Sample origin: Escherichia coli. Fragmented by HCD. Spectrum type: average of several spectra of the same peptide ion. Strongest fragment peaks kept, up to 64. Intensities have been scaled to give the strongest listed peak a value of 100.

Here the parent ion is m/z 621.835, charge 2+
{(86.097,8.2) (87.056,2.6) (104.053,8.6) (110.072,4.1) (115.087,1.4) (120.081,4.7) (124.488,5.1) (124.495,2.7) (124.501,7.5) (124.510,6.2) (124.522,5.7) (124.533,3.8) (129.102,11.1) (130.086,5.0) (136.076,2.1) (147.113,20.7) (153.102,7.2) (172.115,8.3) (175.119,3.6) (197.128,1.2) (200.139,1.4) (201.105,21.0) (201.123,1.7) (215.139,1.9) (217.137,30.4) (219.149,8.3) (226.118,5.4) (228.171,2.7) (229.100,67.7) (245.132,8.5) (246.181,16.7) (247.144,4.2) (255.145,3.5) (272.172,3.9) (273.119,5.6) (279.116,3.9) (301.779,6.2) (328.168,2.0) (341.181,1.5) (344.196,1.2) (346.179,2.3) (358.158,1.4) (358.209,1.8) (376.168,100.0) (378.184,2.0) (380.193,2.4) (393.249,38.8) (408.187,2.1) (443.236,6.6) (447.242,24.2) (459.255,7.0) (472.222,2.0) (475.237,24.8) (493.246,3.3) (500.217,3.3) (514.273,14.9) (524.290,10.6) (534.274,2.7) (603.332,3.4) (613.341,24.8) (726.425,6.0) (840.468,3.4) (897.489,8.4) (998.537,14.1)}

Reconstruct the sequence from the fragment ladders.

Precursor neutral mass is 1241.655 Da (m/z 621.835, charge state 2+).

The y ions, taken from the C-terminus, build up from water plus a proton (19.018):
y1 175.119: +156.101 = R
y2 272.172: +97.053 = P
y4 443.236: +171.064 = a gap (could be G + N, in either order)
y5 514.273: +71.037 = A
y6 613.341: +99.068 = V
y7 726.425: +113.084 = L/I
y8 840.468: +114.043 = N
y9 897.489: +57.021 = G
y10 998.537: +101.048 = T
Remaining mass between the last y ion and MH+: 244.13 = a gap (could be F + P, or L/I + M, in either order)

Stepping through the b ions from the N-terminus, beginning from a proton (1.007):
b2 245.132: +244.125 = a gap (could be F + P, or L/I + M, in either order)
b3 346.179: +101.047 = T

Together the steps give <244.125>TGNLVA<171.064>PR, with each open stretch written as its mass. Leu and Ile weigh the same, so both are written L.

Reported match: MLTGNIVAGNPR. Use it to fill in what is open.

The gap of 244.125 is ML, calculated 244.125.
The gap of 171.064 is GN, calculated 171.064.
Its calculated mass is 1241.655 Da, and the precursor gives 1241.655.

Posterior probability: 0.99
Labelled peaks: imm L/I (86.097) | imm N (87.056) | imm M (104.053) | y1 (175.119) | a2 (217.137) | b2 (245.132) | y2-17 (255.145) | y2 (272.172) | int. TGN (273.119) | b3-18 (328.168) | b3 (346.179) | y4 (443.236) | b5-17 (500.217) | y5 (514.273) | y6 (613.341) | y7 (726.425) | y8 (840.468) | y9 (897.489) | y10 (998.537)